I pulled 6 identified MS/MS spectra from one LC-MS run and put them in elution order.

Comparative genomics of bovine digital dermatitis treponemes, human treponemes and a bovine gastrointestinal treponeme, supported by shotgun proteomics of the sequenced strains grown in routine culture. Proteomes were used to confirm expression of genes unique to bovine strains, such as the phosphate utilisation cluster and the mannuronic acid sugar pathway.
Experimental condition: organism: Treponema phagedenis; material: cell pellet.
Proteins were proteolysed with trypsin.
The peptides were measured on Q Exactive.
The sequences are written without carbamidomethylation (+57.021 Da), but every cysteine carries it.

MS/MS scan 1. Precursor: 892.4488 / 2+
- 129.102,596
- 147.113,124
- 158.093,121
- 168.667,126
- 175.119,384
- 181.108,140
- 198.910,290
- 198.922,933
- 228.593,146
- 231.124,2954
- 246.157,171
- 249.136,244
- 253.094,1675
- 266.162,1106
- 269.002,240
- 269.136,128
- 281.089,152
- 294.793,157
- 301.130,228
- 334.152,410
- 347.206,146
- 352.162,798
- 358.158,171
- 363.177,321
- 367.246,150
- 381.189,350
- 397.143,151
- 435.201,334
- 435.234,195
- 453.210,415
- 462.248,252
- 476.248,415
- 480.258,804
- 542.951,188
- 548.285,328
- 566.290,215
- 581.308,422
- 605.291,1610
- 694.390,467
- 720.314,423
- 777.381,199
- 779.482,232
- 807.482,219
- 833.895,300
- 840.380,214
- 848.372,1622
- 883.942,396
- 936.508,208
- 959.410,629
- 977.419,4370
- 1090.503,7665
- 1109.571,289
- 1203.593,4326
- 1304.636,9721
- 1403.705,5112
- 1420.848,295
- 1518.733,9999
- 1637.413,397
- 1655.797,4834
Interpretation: KHDVTIIEQDEETAR
Confidence: very strong
Fragment annotation:
y1-NH3+ 158.09
y1+ 175.12
y2+ 246.16
b2-NH3+ 249.14
int HD 253.09
b2+ 266.16
y3+ 347.21
int HDV 352.16
b3-H2O+ 363.18
b3+ 381.19
int HDVT 453.21
b4-H2O+ 462.25
y4+ 476.25
b4+ 480.26
b5+ 581.31
y5+ 605.29
b6+ 694.39
y6+ 720.31
a7+ 779.48
b7+ 807.48
y7+ 848.37
precursor-NH3++ 883.94
y8-H2O+ 959.41
y8+ 977.42
y9+ 1090.50
y10+ 1203.59
y11+ 1304.64
y12+ 1403.71
y13+ 1518.73
y14+ 1655.80

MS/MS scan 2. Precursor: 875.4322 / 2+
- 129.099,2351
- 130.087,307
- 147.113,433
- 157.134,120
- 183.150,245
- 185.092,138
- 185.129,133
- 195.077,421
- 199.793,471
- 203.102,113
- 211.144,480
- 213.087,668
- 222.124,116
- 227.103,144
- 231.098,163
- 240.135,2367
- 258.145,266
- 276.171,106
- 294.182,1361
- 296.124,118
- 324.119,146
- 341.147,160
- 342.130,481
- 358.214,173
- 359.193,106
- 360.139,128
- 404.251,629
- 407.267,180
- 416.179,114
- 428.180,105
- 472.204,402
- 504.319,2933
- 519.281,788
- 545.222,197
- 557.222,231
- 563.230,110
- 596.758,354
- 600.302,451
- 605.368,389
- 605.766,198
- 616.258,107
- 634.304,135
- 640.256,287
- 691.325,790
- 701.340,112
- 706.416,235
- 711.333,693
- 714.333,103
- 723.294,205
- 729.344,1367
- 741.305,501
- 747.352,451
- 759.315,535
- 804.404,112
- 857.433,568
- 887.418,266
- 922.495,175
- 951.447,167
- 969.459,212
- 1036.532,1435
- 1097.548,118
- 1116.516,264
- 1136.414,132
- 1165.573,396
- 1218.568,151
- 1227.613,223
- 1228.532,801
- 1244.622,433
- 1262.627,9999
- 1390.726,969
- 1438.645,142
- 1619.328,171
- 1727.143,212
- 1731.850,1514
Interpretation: ETEKPEGGSETTPLFK
Confidence: very strong
Fragment annotation:
y1-NH3+ 130.09
y1+ 147.11
int PL-CO 183.15
a2+ 203.10
int PL 211.14
b2-H2O+ 213.09
int PE 227.10
b2+ 231.10
int EK-H2O 240.14
int EK 258.15
y2-H2O+ 276.17
y2+ 294.18
int PEGG 341.15
b3-H2O+ 342.13
int PLF 358.21
int TEK 359.19
b3+ 360.14
y3+ 407.27
int PEGGS 428.18
y4+ 504.32
int PEGGSE 557.22
y5+ 605.37
y6+ 706.42
b6+ 714.33
y8+ 922.50
y10+ 1036.53
y11+ 1165.57
b12-H2O+ 1228.53
y12-H2O+ 1244.62
y12+ 1262.63
y13+ 1390.73

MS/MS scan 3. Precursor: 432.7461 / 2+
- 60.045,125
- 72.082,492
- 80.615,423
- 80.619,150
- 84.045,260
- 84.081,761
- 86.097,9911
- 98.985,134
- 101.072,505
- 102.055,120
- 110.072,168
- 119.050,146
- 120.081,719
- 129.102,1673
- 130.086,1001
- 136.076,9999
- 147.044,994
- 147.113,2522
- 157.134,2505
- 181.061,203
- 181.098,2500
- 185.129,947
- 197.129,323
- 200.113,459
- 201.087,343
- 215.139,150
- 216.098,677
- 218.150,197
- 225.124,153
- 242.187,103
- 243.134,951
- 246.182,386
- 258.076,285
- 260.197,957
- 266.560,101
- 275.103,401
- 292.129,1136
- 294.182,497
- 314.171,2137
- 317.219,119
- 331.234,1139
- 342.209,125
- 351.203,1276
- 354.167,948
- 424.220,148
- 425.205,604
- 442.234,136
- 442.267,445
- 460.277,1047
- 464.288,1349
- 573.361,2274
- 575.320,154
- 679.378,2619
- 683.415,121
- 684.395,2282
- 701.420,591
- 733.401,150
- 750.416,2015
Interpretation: YQIEALK
Confidence: very strong
Fragment annotation:
immonium E-H2O 84.05
immonium K-NH3 84.08
immonium L/I 86.10
immonium Q 101.07
immonium E 102.06
y1-H2O+ 129.10
y1-NH3+ 130.09
immonium Y 136.08
y1+ 147.11
int EA 201.09
int IE-CO 215.14
int IE-H2O 225.12
y2-H2O+ 242.19
int IE 243.13
y2+ 260.20
b2-NH3+ 275.10
b2+ 292.13
int IEA 314.17
y3+ 331.23
y6-H2O++ 342.21
int QIEA 442.23
y4-H2O+ 442.27
y4+ 460.28
y5+ 573.36
y6-H2O+ 683.42
y6-NH3+ 684.40
y6+ 701.42
Likely interfering peptide: LASQLGFK (2+, m/z 432.25): b2+ 185.13, y2+ 294.18, y3+ 351.20, y4+ 464.29, y6+ 679.38, y7+ 750.42

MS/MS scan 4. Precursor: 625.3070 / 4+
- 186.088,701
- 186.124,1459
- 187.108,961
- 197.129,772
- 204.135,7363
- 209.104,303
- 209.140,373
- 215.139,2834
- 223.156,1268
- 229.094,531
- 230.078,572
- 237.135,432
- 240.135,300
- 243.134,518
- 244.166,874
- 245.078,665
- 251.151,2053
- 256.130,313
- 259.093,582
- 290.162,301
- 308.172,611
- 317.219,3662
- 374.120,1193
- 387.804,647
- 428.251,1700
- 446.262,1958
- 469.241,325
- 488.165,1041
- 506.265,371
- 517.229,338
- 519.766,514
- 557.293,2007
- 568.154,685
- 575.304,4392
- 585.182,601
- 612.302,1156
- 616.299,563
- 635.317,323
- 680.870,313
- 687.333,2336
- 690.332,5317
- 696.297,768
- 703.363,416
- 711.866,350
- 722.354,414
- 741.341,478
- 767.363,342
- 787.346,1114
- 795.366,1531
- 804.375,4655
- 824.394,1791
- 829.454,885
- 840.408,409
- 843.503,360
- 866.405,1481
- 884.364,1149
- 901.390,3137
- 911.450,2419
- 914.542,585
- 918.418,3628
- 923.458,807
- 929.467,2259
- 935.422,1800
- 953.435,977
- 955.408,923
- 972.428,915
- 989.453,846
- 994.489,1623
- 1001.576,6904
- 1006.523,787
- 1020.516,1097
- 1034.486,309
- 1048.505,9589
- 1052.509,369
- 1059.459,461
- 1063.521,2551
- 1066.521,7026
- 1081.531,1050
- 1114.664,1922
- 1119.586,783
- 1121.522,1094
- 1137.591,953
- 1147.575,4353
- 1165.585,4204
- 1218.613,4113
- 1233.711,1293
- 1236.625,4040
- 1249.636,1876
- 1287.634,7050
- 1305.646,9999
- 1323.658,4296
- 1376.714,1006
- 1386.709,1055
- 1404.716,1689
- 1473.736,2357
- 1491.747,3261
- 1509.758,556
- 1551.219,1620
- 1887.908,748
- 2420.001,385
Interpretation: EIKGSDEVAHVASVSANNDEEIGK
Confidence: very strong
Fragment annotation:
int AN 186.09
y2-H2O+ 186.12
y2-NH3+ 187.11
y2+ 204.14
int AH 209.10
int HV-CO 209.14
a2+ 215.14
int NN 229.09
int ND 230.08
int HV 237.14
b2+ 243.13
int DE 245.08
int EE 259.09
int VAH 308.17
y3+ 317.22
int DEE 374.12
b4+ 428.25
y4+ 446.26
int NDEE 488.17
y5-H2O+ 557.29
y5+ 575.30
b6-H2O+ 612.30
y6+ 690.33
b14++ 711.87
b7-H2O+ 741.34
y7-NH3+ 787.35
y7+ 804.38
b8-H2O+ 840.41
y8-NH3+ 901.39
b9-H2O+ 911.45
y8+ 918.42
b9+ 929.47
y9-NH3+ 972.43
y9+ 989.45
b10-H2O+ 1048.51
y10-NH3+ 1059.46
b10+ 1066.52
a11+ 1137.59
b11-H2O+ 1147.58
b11+ 1165.59
b12-H2O+ 1218.61
b12+ 1236.63
b13-H2O+ 1305.65
b13+ 1323.66
b14-H2O+ 1404.72
b15-H2O+ 1491.75
b15+ 1509.76

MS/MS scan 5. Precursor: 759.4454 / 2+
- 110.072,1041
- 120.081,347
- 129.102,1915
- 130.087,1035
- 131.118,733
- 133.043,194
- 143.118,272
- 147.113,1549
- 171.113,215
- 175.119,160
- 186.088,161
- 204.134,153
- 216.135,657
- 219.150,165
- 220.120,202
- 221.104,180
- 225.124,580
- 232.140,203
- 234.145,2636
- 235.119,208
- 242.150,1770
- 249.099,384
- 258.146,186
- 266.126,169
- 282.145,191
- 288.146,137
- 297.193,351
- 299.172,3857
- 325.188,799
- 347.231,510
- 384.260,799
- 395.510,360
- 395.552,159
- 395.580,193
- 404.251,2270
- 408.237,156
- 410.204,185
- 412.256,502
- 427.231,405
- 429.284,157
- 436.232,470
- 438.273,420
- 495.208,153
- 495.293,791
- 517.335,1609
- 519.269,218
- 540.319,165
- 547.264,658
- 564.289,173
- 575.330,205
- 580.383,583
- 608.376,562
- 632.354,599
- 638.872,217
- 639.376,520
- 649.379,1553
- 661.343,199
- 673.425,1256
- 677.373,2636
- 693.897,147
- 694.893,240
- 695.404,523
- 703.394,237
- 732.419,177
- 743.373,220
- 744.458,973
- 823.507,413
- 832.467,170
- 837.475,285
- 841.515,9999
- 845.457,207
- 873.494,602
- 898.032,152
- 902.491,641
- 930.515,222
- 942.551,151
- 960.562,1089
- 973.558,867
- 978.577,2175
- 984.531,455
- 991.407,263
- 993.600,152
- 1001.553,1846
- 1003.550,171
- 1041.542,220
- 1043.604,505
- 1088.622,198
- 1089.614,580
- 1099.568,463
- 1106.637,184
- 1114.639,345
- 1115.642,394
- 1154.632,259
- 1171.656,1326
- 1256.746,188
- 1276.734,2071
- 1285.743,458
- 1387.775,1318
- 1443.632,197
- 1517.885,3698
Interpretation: IQGLQHPAGVIGLSK
Confidence: very strong
Fragment annotation:
immonium H 110.07
y1-H2O+ 129.10
y1-NH3+ 130.09
int GL-CO 143.12
y1+ 147.11
int GL 171.11
int QG 186.09
y2-H2O+ 216.14
b2-NH3+ 225.12
y2+ 234.15
int HP 235.12
b2+ 242.15
int GLS 258.15
int QH 266.13
b3-NH3+ 282.15
b3+ 299.17
int PAGV 325.19
y3+ 347.23
a4+ 384.26
y4+ 404.25
b4+ 412.26
int QGLQ 427.23
int GLQH 436.23
int PAGVI 438.27
int PAGVIG 495.29
y5+ 517.34
b5+ 540.32
y13++ 638.87
a6+ 649.38
y7+ 673.43
b6+ 677.37
y14-H2O++ 693.90
y8+ 744.46
y9-H2O+ 823.51
y9+ 841.52
b8+ 845.46
b9+ 902.49
y10-H2O+ 960.56
a10+ 973.56
y10+ 978.58
b10-NH3+ 984.53
b10+ 1001.55
y11-H2O+ 1088.62
y11-NH3+ 1089.61
y11+ 1106.64
b11+ 1114.64
b11+ isotope 1115.64
b12-NH3+ 1154.63
b12+ 1171.66
y13+ 1276.73
y14-NH3+ 1387.78
precursor+ 1517.89

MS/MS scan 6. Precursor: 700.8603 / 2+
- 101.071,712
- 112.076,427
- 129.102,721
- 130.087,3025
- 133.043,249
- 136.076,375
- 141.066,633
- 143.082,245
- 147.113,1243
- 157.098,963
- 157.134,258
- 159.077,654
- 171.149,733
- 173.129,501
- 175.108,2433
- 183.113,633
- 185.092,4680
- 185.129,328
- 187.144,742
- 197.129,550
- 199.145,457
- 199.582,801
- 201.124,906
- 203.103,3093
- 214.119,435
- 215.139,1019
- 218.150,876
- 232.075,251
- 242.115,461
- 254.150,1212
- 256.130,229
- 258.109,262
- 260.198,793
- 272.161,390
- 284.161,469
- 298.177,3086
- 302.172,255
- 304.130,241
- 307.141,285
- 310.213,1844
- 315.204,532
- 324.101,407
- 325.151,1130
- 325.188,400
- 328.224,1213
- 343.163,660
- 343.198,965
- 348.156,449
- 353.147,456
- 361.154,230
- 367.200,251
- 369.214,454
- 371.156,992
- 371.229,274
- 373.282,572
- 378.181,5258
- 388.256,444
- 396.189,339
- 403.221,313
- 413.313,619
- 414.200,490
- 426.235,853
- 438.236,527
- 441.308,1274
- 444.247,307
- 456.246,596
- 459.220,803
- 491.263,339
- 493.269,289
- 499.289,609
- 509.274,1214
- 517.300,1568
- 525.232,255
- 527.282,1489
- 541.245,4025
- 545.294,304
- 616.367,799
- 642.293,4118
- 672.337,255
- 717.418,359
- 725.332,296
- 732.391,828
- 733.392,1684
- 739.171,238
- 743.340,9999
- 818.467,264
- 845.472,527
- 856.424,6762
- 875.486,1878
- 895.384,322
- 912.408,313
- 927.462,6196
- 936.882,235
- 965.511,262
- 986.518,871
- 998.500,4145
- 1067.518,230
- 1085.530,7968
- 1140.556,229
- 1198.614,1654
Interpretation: TTLSAAITTYCAK
Confidence: very strong
Fragment annotation:
y1-H2O+ 129.10
y1-NH3+ 130.09
immonium C(cam) 133.04
immonium Y 136.08
int SA-H2O 141.07
int AA 143.08
y1+ 147.11
int AI-CO 157.13
int SA 159.08
a2+ 175.11
b2-H2O+ 185.09
int AI 185.13
int TL-CO 187.14
int TL-H2O 197.13
y2-NH3+ 201.12
b2+ 203.10
int TL 215.14
y2+ 218.15
int CA 232.08
int LSA-H2O 254.15
int LSA 272.16
int TLS-H2O 284.16
b3-H2O+ 298.18
int TLS 302.17
int YC 324.10
int LSAA 343.20
y3-NH3+ 361.15
y3+ 378.18
b4+ 403.22
b5-H2O+ 456.25
b6-H2O+ 527.28
y4+ 541.25
b6+ 545.29
y5+ 642.29
y6-H2O+ 725.33
y6+ 743.34
y7+ 856.42
y8+ 927.46
y9+ 998.50
y10-H2O+ 1067.52
y10+ 1085.53
y11+ 1198.61
Likely interfering peptide: VVDNNPGTDLAQGTTVEQLK (3+, m/z 700.36): b2+ 199.15, y2+ 260.20, y3+ 388.26, y4+ 517.30, y5+ 616.37, y6+ 717.42, y7+ 818.47, y8+ 875.49, b9+ 912.41